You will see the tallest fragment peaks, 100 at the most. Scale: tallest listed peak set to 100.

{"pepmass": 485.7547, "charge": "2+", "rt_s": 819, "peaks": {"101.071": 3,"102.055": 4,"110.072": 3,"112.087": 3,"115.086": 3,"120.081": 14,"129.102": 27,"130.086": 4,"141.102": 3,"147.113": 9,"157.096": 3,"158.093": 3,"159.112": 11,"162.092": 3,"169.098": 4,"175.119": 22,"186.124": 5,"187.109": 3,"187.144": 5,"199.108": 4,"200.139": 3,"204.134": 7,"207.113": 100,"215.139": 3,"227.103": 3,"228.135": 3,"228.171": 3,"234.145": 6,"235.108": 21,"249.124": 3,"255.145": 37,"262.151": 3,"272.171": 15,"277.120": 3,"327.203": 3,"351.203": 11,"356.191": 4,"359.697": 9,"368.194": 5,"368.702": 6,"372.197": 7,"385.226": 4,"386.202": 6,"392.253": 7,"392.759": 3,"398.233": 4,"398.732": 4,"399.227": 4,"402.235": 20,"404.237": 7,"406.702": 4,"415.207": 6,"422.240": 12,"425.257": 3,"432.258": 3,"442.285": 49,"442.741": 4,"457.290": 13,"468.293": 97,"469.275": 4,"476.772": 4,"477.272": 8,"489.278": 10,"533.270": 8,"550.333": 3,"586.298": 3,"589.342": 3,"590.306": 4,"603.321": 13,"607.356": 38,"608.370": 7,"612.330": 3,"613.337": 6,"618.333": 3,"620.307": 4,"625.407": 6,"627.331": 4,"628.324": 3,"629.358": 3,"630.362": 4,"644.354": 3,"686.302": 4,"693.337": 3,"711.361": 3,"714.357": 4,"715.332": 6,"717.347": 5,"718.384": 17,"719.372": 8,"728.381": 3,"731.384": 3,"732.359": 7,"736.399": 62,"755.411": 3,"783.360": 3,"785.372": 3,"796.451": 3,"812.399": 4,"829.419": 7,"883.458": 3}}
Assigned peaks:
147.113 → y1 +K
204.134 → y2 +G
351.203 → y3 +F
422.240 → y4 +A
550.333 → y5 +K
607.356 → y6 +G
736.399 → y7 +E
368.702 → y7²⁺
235.108 → b2 +SF
620.307 → b6
129.102 → y1-H2O
130.086 → y1-NH3
186.124 → y2-H2O
187.109 → y2-NH3
718.384 → y7-H2O
719.372 → y7-NH3
359.697 → y7-H2O²⁺
207.113 → a2
386.202 → internal EGKA
102.055 → imm E
120.081 → imm F
Shortlist: {"SFEGKAFGK": "very high"}
PTMs: none
Formula: C45H67N11O13
Intensity explained: 40%
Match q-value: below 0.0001
Source protein: Thioredoxin domain-containing protein (Amuc_1484, B2UL33)
Location: 290-298
Organism: Akkermansia muciniphila
Neutral mass: 969.495 Da

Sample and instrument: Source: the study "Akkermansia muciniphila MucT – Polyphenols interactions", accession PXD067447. The sample material stems from Akkermansia muciniphila ATCC BAA-835. Sample conditions: strain: MucT (ATCC BAA-835); material: cells; medium: basal medium; treatment: vehicle control; time: 12 h. The proteins were cleaved with trypsin. Spectra were recorded on Orbitrap Exploris 480 using HCD fragmentation.